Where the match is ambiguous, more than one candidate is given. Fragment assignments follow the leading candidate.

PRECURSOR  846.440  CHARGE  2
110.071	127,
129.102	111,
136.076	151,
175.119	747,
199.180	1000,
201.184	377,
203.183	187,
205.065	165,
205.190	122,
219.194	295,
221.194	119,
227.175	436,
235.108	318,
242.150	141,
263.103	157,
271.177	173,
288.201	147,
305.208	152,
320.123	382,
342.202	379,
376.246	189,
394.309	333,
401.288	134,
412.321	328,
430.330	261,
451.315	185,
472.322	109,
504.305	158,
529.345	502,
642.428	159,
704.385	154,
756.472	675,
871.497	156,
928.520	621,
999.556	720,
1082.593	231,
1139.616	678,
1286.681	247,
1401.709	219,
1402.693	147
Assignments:
y1 +R	175.119
y2 +L	288.201
y3 +L	401.288
y4 +A	472.322
y5 +G	529.345
y6 +I	642.428
y7 +N	756.472
y8 +D	871.497
y9 +G	928.520
y10 +A	999.556
b2 +LL	227.175
b3 +D	342.202
y2-NH3	271.177
y11-CH4SO	1082.593
y12-CH4SO	1139.616
y13-CH4SO	1286.681
y14-CH4SO	1401.709
a2	199.180
GM(+15.99) internal	205.065
DF-CO internal	235.108
IGA internal	242.150
DF internal	263.103
DFG internal	320.123
Proposed peptides:
  LLDFGM(+15.99)AGDNIGALLR [confident, 99%]
Formula: C74H122N20O23S | Matched intensity: 71% | Backbone bonds with an ion: 12 of 15 | Protein match: Elongation factor Tu, chloroplastic (TufA, B7GA11) | Residues whose order the peaks leave open: F4-M6

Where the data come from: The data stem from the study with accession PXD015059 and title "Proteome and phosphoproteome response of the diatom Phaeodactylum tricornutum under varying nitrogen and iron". Organism of origin: Phaeodactylum tricornutum. Conditions of this sample: material: cells. For digestion, trypsin was used. Analysis was carried out on LTQ Orbitrap Velos.